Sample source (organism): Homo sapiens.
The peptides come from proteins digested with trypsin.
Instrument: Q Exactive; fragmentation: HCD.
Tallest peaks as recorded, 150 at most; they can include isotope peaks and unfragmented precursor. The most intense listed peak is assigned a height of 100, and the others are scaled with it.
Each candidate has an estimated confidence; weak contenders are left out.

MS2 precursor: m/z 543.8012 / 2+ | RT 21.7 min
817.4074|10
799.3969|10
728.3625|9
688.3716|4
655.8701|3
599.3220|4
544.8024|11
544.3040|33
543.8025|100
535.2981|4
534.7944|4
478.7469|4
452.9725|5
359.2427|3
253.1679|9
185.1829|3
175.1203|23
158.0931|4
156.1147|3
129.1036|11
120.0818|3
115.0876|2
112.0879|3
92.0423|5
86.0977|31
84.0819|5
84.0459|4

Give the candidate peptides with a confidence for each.
LREAEEALR
P(correct): 99%

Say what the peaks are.
84.0459	imm. E-H2O
86.0977	imm. L/I
112.0879	imm. R-NH3
158.0931	y1-NH3
175.1203	y1
253.1679	b2-NH3
359.2427	y3
478.7469	y8-NH3^2+
534.7944	precursor-H2O^2+
535.2981	precursor-NH3^2+
543.8025	precursor^2+
544.3040	precursor^2+ iso1
544.8024	precursor^2+ iso2
599.3220	b5
688.3716	y6
728.3625	b6
799.3969	b7
817.4074	y7

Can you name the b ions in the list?
b5, b6 and b7.

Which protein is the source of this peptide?
Transcription initiation factor TFIID subunit 5 (TAF5, Q15542), residues 109 to 117.